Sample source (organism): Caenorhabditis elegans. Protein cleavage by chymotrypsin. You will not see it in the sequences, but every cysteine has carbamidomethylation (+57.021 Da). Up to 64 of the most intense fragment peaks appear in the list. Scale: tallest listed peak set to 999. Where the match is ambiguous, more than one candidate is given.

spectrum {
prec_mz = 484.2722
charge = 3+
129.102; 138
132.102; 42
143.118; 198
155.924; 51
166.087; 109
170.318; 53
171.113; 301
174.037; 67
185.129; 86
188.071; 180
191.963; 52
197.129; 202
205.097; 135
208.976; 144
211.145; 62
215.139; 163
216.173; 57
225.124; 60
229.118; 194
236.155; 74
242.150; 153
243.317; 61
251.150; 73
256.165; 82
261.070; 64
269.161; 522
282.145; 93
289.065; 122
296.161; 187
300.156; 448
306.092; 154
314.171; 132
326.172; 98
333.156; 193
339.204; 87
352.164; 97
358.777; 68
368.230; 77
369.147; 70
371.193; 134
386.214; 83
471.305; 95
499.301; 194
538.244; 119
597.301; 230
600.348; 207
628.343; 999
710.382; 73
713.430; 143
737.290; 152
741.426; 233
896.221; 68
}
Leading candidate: ARGTIEILNDVHL
Assignment confidence: 0.99
Mods: none; Calculated monoisotopic mass: 1449.7940 Da; Mass error: +0.5 ppm; Precursor neutral mass: 1449.795 Da; Order not shown by the fragments: A1-T4, N9-D10
Peak labels: y_1 (132.102); y_2-H2O (251.150); y_2 (269.161); int DVH (352.164); y_3 (368.230); b_4 (386.214); a_5 (471.305); b_5 (499.301); y_5 (597.301); a_6 (600.348); b_6 (628.343); y_6 (710.382); a_7 (713.430); b_7 (741.426)